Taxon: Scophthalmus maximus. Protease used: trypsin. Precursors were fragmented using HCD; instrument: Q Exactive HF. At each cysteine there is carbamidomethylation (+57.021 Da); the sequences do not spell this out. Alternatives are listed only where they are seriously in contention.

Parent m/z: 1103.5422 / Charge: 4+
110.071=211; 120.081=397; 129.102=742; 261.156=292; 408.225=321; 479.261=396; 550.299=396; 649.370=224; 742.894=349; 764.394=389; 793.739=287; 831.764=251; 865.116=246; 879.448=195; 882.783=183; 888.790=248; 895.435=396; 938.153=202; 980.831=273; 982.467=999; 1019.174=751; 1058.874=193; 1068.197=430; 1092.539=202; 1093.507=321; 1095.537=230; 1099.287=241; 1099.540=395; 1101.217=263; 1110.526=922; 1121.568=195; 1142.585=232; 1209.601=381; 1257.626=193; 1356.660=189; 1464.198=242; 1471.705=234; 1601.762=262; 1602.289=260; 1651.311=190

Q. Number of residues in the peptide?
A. 39 residues in total.

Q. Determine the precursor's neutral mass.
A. 4410.140 Da, calculated as (m/z − 1.00728) × 4.

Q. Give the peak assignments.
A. 261.156 -> y2, 408.225 -> y3, 479.261 -> y4, 550.299 -> y5, 649.370 -> y6, 764.394 -> y7, 895.435 -> y8, 982.467 -> y9, 1110.526 -> y10, 1209.601 -> y11, 1356.660 -> y12, 1471.705 -> y13, 1464.198 -> y26^2, 1142.585 -> b10, 1257.626 -> b11, 742.894 -> b13^2, 879.448 -> b16^2, 1121.568 -> b20^2, 793.739 -> b21^3, 865.116 -> b23^3, 888.790 -> b24^3, 980.831 -> b26^3, 1019.174 -> b27^3, 1601.762 -> b28^2, 1068.197 -> b28^3, 1651.311 -> b29^2, 1101.217 -> b29^3, 129.102 -> y1-18, 1093.507 -> y10-17, 1099.287 -> precursor-17^4, 110.071 -> immonium H, 120.081 -> immonium F, 1099.540 -> precursor-17^4 isotope

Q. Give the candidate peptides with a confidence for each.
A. KLQIGCVVEDDKVGTDLLEEHITAFEDFVQSMDVAAFNK - 99%

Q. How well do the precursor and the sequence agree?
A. Calculated m/z: 1103.5423; error: -0.1 ppm.

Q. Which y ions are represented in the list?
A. y2, y3, y4, y5, y6, y7, y8, y9, y10, y11, y12, y13 and y26.

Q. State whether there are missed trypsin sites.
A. Yes: after K1 and K12 (2 in all).